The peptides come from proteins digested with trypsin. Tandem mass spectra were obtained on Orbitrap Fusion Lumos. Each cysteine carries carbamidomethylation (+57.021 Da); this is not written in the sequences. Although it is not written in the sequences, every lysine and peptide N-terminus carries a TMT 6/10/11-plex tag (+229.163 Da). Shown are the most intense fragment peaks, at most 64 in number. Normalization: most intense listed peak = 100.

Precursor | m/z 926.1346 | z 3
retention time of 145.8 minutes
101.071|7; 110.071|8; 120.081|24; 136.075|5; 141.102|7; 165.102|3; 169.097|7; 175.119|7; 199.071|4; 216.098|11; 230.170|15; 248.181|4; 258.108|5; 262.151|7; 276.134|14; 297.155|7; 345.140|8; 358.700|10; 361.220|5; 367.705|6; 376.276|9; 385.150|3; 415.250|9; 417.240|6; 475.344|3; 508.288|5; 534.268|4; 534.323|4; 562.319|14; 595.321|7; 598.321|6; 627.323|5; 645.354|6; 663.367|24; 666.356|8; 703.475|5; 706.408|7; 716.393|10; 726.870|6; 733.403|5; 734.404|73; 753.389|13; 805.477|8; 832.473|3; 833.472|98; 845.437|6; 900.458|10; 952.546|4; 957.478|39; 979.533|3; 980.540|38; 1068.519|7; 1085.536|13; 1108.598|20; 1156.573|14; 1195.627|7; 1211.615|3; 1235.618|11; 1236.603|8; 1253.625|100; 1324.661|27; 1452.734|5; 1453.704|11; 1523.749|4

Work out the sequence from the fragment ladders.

The precursor, m/z 926.1346 with charge state 3+, has neutral mass 2775.382 Da.

y series, C-terminal end first, starting from the mass of water plus a proton (19.018):
y1 175.119: +156.101 = R
y2 262.151: +87.032 = S
y3 361.220: +99.069 = V
y4 508.288: +147.068 = F
y5 595.321: +87.033 = S
y6 666.356: +71.035 = A
y7 753.389: +87.033 = S
y8 900.458: +147.069 = F
y9 957.478: +57.020 = G
y10 1085.536: +128.058 = Q
y11 1156.573: +71.037 = A
y12 1253.625: +97.052 = P
y13 1324.661: +71.036 = A
y14 1453.704: +129.043 = E
Remainder from the last y ion to MH+: 1322.69 = a gap, left open

Take a proton (1.007) as the start and read the b series from the N-terminus:
b2 415.250: +414.243 = maybe A + N, or G + Q, after taking off the terminal +229.16; order not shown
b3 562.319: +147.069 = F
b4 663.367: +101.048 = T
b5 734.404: +71.037 = A
b6 833.472: +99.068 = V
b7 980.540: +147.068 = F
b8 1108.598: +128.058 = Q
b9 1195.627: +87.029 = S
b11 1452.734: +257.107 = maybe A + W, or E + Q; order not shown

Between the cleavages of b 1195.627 and y 1453.704, by the precursor mass: 128.07 = Q

What the steps support is <gap 414.243>FTAVFQSQEAPAQGFSASFVSR; they leave the rest open.

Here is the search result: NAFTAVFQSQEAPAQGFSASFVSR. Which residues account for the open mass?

- (+229.16)-NA: calculated 414.243, observed 414.243
Peptide mass: 2775.382 Da (calculated).

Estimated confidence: near certain, 99%
Fragment annotation: 101.071 is Q immonium; 120.081 is F immonium; 141.102 is AP-CO internal; 169.097 is AP internal; 175.119 is y1+; 216.098 is QS internal; 230.170 is cleaved tag; 258.108 is QE internal; 262.151 is y2+; 276.134 is FQ internal; 297.155 is PAQ internal; 345.140 is SQE internal; 361.220 is y3+; 415.250 is b2+; 508.288 is y4+; 534.268 is y10-H2O++; 534.323 is a3+; 562.319 is b3+; 595.321 is y5+; 627.323 is y12++; 645.354 is b4-H2O+; 663.367 is b4+; 666.356 is y6+; 706.408 is a5+; 716.393 is b5-H2O+; 734.404 is b5+; 753.389 is y7+; 805.477 is a6+; 833.472 is b6+; 900.458 is y8+; 952.546 is a7+; 957.478 is y9+; 980.540 is b7+; 1068.519 is y10-NH3+; 1085.536 is y10+; 1108.598 is b8+; 1156.573 is y11+; 1195.627 is b9+; 1235.618 is y12-H2O+; 1236.603 is y12-NH3+; 1253.625 is y12+; 1324.661 is y13+; 1452.734 is b11+; 1453.704 is y14+